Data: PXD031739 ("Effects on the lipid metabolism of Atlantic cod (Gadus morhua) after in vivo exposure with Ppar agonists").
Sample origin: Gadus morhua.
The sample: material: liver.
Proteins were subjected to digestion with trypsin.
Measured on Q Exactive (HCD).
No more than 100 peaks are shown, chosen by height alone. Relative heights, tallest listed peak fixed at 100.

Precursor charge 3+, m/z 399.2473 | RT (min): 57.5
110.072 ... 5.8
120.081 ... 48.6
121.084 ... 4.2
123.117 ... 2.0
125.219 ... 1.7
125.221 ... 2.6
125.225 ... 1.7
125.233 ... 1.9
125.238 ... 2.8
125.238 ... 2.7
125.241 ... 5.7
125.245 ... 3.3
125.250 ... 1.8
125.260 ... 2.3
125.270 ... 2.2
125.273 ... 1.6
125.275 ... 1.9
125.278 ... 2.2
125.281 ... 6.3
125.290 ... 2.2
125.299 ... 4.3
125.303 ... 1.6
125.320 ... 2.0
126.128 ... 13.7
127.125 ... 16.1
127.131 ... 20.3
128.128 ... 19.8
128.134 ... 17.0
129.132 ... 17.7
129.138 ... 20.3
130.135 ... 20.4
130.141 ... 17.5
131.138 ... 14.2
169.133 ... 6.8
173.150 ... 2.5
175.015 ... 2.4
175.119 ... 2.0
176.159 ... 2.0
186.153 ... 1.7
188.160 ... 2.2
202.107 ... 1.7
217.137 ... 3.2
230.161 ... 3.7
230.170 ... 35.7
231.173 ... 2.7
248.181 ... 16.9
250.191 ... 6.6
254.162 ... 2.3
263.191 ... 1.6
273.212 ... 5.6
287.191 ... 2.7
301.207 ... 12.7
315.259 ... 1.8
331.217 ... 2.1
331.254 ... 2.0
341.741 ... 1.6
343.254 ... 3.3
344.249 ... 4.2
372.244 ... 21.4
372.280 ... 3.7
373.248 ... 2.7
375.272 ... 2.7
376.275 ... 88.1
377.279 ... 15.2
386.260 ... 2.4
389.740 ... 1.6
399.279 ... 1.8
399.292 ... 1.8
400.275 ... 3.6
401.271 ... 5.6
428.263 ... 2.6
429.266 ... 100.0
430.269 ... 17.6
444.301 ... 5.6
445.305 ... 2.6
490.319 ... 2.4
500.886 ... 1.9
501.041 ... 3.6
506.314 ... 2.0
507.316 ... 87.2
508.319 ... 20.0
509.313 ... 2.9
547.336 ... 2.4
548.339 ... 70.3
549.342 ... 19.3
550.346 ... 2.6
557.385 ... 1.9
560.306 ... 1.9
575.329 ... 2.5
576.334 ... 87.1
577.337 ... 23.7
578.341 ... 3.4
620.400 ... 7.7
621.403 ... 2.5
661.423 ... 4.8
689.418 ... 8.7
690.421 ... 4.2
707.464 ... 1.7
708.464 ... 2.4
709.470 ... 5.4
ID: [+229.1629]-AAGFLMK[+229.1629]
Assignment confidence: very high
Elemental formula: C50[13C]8H96N10[15N]2O12S; Calculated mass: 1194.7200 Da; Matched intensity: 83%; Bond coverage: 6 of 6; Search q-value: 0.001; Observed mass: 1194.720 Da
Peak assignments:
  376.275 y(1)
  507.316 y(2)
  254.162 y(2)++
  620.400 y(3)
  301.207 b(1)
  372.244 b(2)
  429.266 b(3)
  576.334 b(4)
  689.418 b(5)
  273.212 a(1)
  344.249 a(2)
  401.271 a(3)
  548.339 a(4)
  661.423 a(5)
  120.081 imm. F
  230.170 tag ion
  126.128 reporter
  127.125 reporter
  127.131 reporter
  128.128 reporter
  128.134 reporter
  129.132 reporter
  129.138 reporter
  130.135 reporter
  130.141 reporter
  131.138 reporter
  121.084 imm. F isotope
  231.173 tag ion isotope
  373.248 b(2) isotope
  377.279 y(1) isotope
  430.269 b(3) isotope
  508.319 y(2) isotope
  549.342 a(4) isotope
  550.346 a(4) 2nd isotope
  577.337 b(4) isotope
  578.341 b(4) 2nd isotope
  621.403 y(3) isotope
  690.421 b(5) isotope